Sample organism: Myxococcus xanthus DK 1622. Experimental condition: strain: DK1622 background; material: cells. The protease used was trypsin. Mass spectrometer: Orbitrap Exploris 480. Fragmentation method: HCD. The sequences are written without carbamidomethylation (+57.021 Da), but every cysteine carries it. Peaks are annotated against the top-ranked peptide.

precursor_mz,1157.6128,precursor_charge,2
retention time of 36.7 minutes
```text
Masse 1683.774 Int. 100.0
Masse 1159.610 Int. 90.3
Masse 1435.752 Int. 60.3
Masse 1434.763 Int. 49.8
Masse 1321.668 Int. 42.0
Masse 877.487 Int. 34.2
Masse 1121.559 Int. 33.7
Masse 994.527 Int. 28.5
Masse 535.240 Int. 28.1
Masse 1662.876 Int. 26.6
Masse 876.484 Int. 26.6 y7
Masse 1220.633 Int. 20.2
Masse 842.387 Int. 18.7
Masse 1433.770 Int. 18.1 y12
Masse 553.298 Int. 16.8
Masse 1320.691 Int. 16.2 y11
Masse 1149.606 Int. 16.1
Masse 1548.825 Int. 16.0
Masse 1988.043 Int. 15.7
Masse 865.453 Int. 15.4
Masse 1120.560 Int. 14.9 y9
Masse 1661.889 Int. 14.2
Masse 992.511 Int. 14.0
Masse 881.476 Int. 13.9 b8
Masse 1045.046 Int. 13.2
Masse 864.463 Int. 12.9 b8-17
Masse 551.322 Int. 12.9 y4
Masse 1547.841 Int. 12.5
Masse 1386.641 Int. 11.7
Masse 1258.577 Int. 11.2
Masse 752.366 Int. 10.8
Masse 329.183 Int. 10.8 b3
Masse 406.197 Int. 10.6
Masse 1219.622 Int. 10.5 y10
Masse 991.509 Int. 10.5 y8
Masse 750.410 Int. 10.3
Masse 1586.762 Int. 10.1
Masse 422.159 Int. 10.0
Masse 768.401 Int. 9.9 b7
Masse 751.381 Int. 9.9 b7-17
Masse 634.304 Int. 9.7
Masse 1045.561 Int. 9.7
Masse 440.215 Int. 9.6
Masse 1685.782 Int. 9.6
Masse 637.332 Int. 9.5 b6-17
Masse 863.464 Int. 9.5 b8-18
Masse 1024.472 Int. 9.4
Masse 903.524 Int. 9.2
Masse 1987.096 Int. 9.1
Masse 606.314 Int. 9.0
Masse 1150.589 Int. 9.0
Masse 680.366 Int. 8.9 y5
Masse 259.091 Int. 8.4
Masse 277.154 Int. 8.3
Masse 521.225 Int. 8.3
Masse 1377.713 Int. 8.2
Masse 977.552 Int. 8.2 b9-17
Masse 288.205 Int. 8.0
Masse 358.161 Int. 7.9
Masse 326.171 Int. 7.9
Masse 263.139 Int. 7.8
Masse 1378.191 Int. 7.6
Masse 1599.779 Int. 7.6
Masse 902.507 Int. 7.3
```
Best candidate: INTPDLNILTVEDPVEYQLK (very strong, 99%)
Modifications: none | Formula: C104H168N24O35 | Monoisotopic mass: 2313.2104 Da | Bond coverage: 10 of 19 | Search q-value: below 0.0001 | Source protein: protein-secreting ATPase (gspE, Q1D9E1) | Protein's organism: Myxococcus xanthus